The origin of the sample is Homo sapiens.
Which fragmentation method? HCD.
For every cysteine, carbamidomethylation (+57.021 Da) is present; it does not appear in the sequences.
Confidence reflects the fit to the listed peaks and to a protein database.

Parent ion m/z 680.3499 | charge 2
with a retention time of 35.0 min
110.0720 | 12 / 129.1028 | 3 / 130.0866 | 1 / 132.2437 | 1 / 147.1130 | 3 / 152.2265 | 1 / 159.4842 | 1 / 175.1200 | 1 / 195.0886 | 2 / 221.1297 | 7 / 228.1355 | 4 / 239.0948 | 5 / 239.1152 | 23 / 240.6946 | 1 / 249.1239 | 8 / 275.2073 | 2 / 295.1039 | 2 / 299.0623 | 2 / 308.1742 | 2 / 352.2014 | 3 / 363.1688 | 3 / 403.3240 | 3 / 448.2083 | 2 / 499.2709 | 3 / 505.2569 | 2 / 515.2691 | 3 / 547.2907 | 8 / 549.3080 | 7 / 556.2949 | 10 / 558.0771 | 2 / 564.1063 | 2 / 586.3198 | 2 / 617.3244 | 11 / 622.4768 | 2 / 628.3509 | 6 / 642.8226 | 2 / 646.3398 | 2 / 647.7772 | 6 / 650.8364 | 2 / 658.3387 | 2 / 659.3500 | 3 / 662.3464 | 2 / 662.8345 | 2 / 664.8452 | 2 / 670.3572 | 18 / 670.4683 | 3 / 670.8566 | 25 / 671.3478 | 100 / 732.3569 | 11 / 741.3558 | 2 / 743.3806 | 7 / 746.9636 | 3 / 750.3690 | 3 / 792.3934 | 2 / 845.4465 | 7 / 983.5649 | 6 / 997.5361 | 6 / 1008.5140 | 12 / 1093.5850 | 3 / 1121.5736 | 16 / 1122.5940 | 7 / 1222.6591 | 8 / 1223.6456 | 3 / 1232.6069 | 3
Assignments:
* 671.3478 = precursor-18^2
* 239.1152 = b2
* 1121.5736 = y9
* 110.0720 = immonium H
* 1008.5140 = y8
* 617.3244 = y5
* 732.3569 = y6
* 1222.6591 = y10
* 743.3806 = b6
* 845.4465 = y7
* 628.3509 = b5
* 228.1355 = NL internal
* 129.1028 = y1-18
* 147.1130 = y1
* 352.2014 = b3
* 515.2691 = b4
* 130.0866 = y1-17
Call: HTIYIN[Deamidated]NLNEK
Chance of being right: 99%
Mods: deamidation on N6; Chemical formula: C60H94N16O20; Precursor error: +1.6 ppm; Explained intensity: 55%; Species: Homo sapiens; Measured neutral mass: 1358.685 Da; Residues whose order the peaks leave open: N7-E10